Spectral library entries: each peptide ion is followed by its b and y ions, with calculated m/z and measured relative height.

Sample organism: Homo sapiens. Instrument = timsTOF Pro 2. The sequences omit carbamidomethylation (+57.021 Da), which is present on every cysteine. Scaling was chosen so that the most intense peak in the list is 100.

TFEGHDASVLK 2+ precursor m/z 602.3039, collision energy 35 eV
(260.20,56) = y2
(378.17,100) = b3
(446.30,86) = y4
(769.42,68) = y7
(845.34,65) = b8
(955.48,57) = y9
(1057.49,65) = b10
(1102.55,68) = y10

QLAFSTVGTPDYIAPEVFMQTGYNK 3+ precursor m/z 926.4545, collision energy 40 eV
(424.22,47) = y3
(460.26,52) = b4
(582.29,55) = y5
(657.31,100) = y11^2+
(692.83,52) = y12^2+
(710.35,75) = y6
(747.40,9) = b7
(841.39,85) = y7
(905.47,45) = b9
(988.46,23) = y8
(1087.52,48) = y9
(1117.55,11) = b11
(1313.62,9) = y11
(1393.70,34) = b13
(1464.74,9) = b14

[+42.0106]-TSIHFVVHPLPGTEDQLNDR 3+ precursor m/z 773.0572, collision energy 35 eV
(344.18,56) = b3
(481.24,35) = b4
(482.26,62) = b8^2+
(495.73,32) = y8^2+
(517.27,25) = y4
(530.78,35) = b9^2+
(572.77,47) = y10^2+
(587.32,100) = b10^2+
(628.31,15) = b5
(629.31,35) = y11^2+
(645.33,13) = y5
(677.83,21) = y12^2+
(714.89,3) = b13^2+
(727.38,48) = b6
(746.36,15) = y13^2+
(760.36,19) = y6
(795.90,13) = y14^2+
(826.45,33) = b7
(836.92,25) = b15^2+
(845.43,14) = y15^2+
(889.40,28) = y7
(918.97,29) = y16^2+
(963.50,36) = b8
(987.50,19) = y17^2+
(990.45,16) = y8
(1047.47,18) = y9
(1072.03,19) = b19^2+
(1087.55,14) = y19^2+
(1144.52,53) = y10
(1173.64,26) = b10
(1354.66,18) = y12

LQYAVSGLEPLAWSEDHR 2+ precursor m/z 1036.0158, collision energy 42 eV
(312.18,32) = y2
(476.25,36) = b4
(575.32,31) = b5
(643.28,56) = y5
(662.35,92) = b6
(719.37,85) = b7
(829.36,62) = y6
(961.50,65) = b9
(1110.53,47) = y9
(1171.64,64) = b11
(1239.58,100) = y10
(1496.71,35) = y13

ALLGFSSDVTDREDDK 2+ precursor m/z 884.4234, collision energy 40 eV
(262.14,100) = y2
(355.23,72) = b4
(589.33,13) = b6
(662.31,81) = y5
(777.34,87) = y6
(791.39,80) = b8
(878.39,80) = y7
(1266.54,38) = y11
(1413.61,13) = y12
(1470.63,100) = y13
(1506.71,38) = b14
(1583.72,53) = y14

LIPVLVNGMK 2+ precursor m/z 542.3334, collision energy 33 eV
(278.15,36) = y2
(335.17,80) = y3
(449.22,29) = y4
(548.29,66) = y5
(661.37,100) = y6
(760.44,56) = y7
(857.49,63) = y8

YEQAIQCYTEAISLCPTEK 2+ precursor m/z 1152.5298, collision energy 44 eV
(421.17,60) = b3
(474.26,58) = y4
(492.21,45) = b4
(605.29,100) = b5
(634.29,55) = y5
(733.35,71) = b6
(834.40,9) = y7
(893.38,44) = b7
(947.49,39) = y8
(1018.52,46) = y9
(1248.61,23) = y11
(1357.57,39) = b11

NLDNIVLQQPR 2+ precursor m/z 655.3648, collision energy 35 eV
(228.13,39) = b2
(272.17,40) = y2
(343.16,26) = b3
(400.23,41) = y3
(457.20,29) = b4
(528.29,61) = y4
(570.29,64) = b5
(641.37,100) = y5
(669.36,10) = b6
(740.44,75) = y6
(782.44,20) = b7
(853.53,26) = y7
(910.50,29) = b8
(967.57,25) = y8
(1082.60,79) = y9
(1195.68,13) = y10

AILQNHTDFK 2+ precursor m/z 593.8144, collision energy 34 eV
(294.18,71) = y2
(409.21,82) = y3
(647.31,46) = y5
(677.37,54) = b6
(761.36,100) = y6
(889.42,49) = y7
(893.45,72) = b8
(1002.50,80) = y8
(1040.52,82) = b9

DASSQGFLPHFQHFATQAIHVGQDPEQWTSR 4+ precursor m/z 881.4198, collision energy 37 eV
(187.07,100) = b2
(262.15,47) = y2
(274.10,69) = b3
(361.14,32) = b4
(452.22,68) = y7^2+
(489.19,28) = b5
(546.22,36) = b6
(549.28,37) = y4
(573.76,65) = y9^2+
(602.27,19) = y10^2+
(651.81,44) = y11^2+
(658.31,15) = b12^2+
(677.34,36) = y5
(693.28,27) = b7
(720.34,53) = y12^2+
(726.84,41) = b13^2+
(776.88,29) = y13^2+
(800.37,49) = b14^2+
(806.37,47) = b8
(806.38,30) = y6
(835.89,31) = b15^2+
(876.43,69) = y15^2+
(903.42,62) = b9
(903.43,56) = y7
(926.95,28) = y16^2+
(950.44,48) = b17^2+
(962.47,52) = y17^2+
(1018.46,34) = y8
(1036.00,33) = y18^2+
(1104.53,24) = y19^2+
(1146.52,28) = y9
(1168.56,30) = y20^2+
(1203.54,24) = y10
(1302.61,17) = y11
(1439.67,28) = y12

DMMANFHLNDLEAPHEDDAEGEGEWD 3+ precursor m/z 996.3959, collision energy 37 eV
(247.07,15) = b2
(320.12,90) = y2
(449.15,45) = b4
(506.19,30) = y4
(595.24,71) = b10^2+
(635.23,37) = y5
(651.78,41) = b11^2+
(692.25,27) = y6
(821.29,38) = y7
(892.33,30) = y8
(933.40,24) = b16^2+
(990.91,43) = b17^2+
(1048.43,35) = b18^2+
(1083.95,46) = b19^2+
(1148.47,100) = b20^2+
(1176.98,34) = b21^2+
(1241.50,35) = b22^2+
(1270.01,26) = b23^2+
(1270.02,30) = y22^2+
(1334.53,44) = b24^2+
(1371.06,25) = y24^2+
(1485.54,7) = y13